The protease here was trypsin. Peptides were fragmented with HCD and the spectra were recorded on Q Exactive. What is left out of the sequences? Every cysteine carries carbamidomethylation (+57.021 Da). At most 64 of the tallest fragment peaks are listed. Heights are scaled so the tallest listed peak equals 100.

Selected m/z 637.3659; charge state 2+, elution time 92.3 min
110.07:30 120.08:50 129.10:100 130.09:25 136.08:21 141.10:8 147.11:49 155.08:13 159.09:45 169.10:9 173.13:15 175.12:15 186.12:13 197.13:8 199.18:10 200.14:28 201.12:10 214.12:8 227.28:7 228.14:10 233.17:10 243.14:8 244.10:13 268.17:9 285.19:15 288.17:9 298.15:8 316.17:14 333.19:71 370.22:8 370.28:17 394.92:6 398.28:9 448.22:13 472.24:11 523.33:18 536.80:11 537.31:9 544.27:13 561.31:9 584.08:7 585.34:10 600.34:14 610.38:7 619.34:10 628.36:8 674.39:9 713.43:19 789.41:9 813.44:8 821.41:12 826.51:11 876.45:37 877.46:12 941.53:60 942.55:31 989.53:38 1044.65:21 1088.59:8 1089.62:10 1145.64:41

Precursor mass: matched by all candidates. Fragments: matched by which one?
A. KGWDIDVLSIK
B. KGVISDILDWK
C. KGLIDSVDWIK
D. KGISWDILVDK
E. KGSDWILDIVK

It is B, KGVISDILDWK. b and y ions with a match: 4 for A, 17 for B, 6 for C, 4 for D and 4 for E.

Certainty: firm, 99%
Ions assigned: 129.10 y1-H2O; 130.09 y1-NH3; 147.11 y1; 159.09 imm(W); 169.10 b2-NH3; 173.13 IS-CO internal; 186.12 b2; 201.12 IS internal; 268.17 b3-NH3; 285.19 b3; 316.17 y2-NH3; 333.19 y2; 370.28 a4; 398.28 b4; 448.22 y3; 544.27 y4-NH3; 561.31 y4; 600.34 b6; 628.36 p-H2O++; 674.39 y5; 713.43 b7; 789.41 y6; 826.51 b8; 876.45 y7; 941.53 b9; 989.53 y8; 1088.59 y9; 1145.64 y10